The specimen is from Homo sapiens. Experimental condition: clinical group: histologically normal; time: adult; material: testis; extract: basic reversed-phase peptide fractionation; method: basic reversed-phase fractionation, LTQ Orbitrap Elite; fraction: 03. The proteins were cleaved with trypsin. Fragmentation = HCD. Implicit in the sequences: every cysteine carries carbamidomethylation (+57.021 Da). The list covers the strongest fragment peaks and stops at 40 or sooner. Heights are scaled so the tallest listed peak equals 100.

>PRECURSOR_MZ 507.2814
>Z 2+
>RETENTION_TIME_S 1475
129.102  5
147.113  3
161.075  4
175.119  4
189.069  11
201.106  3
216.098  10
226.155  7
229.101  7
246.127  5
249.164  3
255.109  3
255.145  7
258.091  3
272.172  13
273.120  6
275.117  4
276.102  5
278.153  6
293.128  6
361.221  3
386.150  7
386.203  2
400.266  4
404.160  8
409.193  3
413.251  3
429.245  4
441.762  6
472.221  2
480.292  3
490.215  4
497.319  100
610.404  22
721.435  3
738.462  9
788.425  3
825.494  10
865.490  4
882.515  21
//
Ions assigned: y1 +R at 175.119, y2 +P at 272.172, y3 +K at 400.266, y4 +P at 497.319, y4²⁺ at 249.164, y5 +L at 610.404, y6 +Q at 738.462, y7 +S at 825.494, y7²⁺ at 413.251, y8 +G at 882.515, y8²⁺ at 441.762, b2 +MG at 189.069, b3 +S at 276.102, b4 +Q at 404.160, y2-NH3 at 255.145, y4-NH3 at 480.292, y6-NH3 at 721.435, y6-NH3²⁺ at 361.221, y8-NH3 at 865.490, b3-H2O at 258.091, b4-H2O at 386.150, a2 at 161.075, SQ internal at 216.098, PK internal at 226.155, GSQ-H2O internal at 255.109, GSQ internal at 273.120, GSQL internal at 386.203
Plausible peptides:
  MGSQLPKPR 0.99
Modified residues: none
Calculated monoisotopic mass: 1012.5488 Da
Precursor mass error: -0.5 ppm
Intensity explained: 83%
Bonds covered: 8 of 8
From protein: Fetal and adult testis-expressed transcript protein (FATE1, Q969F0)
Residues the ladder does not order: none